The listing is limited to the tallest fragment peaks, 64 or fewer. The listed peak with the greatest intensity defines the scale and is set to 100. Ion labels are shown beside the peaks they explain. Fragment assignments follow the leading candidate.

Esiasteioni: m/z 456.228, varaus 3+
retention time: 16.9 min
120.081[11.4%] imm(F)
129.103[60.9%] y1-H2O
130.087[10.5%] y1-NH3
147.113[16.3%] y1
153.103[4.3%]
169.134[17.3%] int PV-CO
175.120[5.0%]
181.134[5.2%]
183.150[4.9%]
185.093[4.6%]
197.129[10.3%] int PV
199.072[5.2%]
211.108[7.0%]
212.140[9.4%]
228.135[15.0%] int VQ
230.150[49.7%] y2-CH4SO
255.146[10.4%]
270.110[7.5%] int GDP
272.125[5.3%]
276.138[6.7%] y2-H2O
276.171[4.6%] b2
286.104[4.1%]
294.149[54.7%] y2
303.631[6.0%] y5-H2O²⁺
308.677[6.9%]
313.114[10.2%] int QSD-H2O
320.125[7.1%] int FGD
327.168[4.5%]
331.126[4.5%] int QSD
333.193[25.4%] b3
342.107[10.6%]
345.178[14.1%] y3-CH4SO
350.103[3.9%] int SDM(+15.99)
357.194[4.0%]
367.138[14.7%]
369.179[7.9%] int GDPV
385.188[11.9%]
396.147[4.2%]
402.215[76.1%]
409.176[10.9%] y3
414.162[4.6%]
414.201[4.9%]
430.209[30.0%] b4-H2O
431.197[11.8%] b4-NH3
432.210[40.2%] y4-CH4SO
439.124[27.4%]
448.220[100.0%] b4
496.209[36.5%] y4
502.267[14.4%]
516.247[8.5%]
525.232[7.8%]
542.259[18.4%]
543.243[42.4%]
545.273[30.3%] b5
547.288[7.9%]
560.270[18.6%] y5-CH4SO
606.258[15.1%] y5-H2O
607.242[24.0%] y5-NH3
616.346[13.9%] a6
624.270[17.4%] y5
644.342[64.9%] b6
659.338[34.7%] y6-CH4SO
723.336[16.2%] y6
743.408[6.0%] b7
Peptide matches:
1. KFGDPVVQSDM(+15.99)K | 99%
Elemental formula: C59H95N15O20S | Bond coverage: 10 of 11 | Protein match: Heat shock 70 kDa protein 1A (HSPA1A, P0DMV8) | Residues: 77-88 | Neutral mass: 1365.662 Da

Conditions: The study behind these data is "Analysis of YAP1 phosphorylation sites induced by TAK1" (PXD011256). Sample origin: Homo sapiens. Recorded for this sample: strain: HEK293T; material: cells; genotype: Flag-YAP with HA-TAK1 kinase-dead overexpression; extract: anti-Flag immunoprecipitate (YAP). The peptides come from proteins digested with trypsin. The fragmentation method was HCD, and the measurements were made on LTQ Orbitrap Elite.